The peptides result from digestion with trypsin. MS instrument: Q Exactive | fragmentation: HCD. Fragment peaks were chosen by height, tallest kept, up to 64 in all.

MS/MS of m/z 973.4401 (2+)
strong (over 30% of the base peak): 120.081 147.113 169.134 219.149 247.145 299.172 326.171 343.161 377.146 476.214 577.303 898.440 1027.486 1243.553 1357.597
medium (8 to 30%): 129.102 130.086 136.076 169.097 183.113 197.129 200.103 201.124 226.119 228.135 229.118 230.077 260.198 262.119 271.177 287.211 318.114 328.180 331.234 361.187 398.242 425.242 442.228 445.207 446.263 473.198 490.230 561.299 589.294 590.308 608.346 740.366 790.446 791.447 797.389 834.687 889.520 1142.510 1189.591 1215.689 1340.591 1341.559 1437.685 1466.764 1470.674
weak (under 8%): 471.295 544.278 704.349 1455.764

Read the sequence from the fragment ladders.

The precursor at m/z 973.4401 with charge 2+ has a neutral mass of 1944.866 Da.

y ladder (C-terminus first), start = water + proton (19.018):
y1 147.113: +128.095 = K
y2 260.198: +113.085 = L/I
y3 331.234: +71.036 = A
y4 446.263: +115.029 = D
y5 577.303: +131.040 = M
y6 740.366: +163.063 = Y
y7 797.389: +57.023 = G
y8 898.440: +101.051 = T
y9 1027.486: +129.046 = E
y10 1142.510: +115.024 = D
y11 1243.553: +101.043 = T
y12 1357.597: +114.044 = N
y13 1470.674: +113.077 = L/I
Spacing between the final y ion and MH+: 475.20 = unidentified residues

Starting from a proton (1.007), the b series reads from the N-terminus:
b2 247.145: +246.138 = possibly F + V (order not shown)
b3 361.187: +114.042 = N
b4 476.214: +115.027 = D
b5 589.294: +113.080 = L/I

Partial sequence: (246.138 Da)NDLNTDETGYMDALK. Leu and Ile weigh the same, so both are written L.

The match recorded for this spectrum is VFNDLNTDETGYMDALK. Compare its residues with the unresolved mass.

246.138 = VF (calculated 246.137)
Total: 1944.878 Da calculated, 1944.866 Da from the precursor.

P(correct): 90%
Peaks accounted for: 147.113 (y1) | 260.198 (y2) | 331.234 (y3) | 446.263 (y4) | 577.303 (y5) | 740.366 (y6) | 797.389 (y7) | 898.440 (y8) | 1027.486 (y9) | 1142.510 (y10) | 1243.553 (y11) | 1357.597 (y12) | 1470.674 (y13) | 247.145 (b2) | 361.187 (b3) | 476.214 (b4) | 589.294 (b5) | 129.102 (y1-18) | 130.086 (y1-17) | 219.149 (a2) | 201.124 (internal-DL-28) | 228.135 (internal-LN) | 229.118 (internal-DL) | 230.077 (internal-ND) | 262.119 (internal-FN) | 318.114 (internal-MDA) | 343.161 (internal-NDL) | 377.146 (internal-FND) | 490.230 (internal-FNDL) | 120.081 (imm F) | 136.076 (imm Y)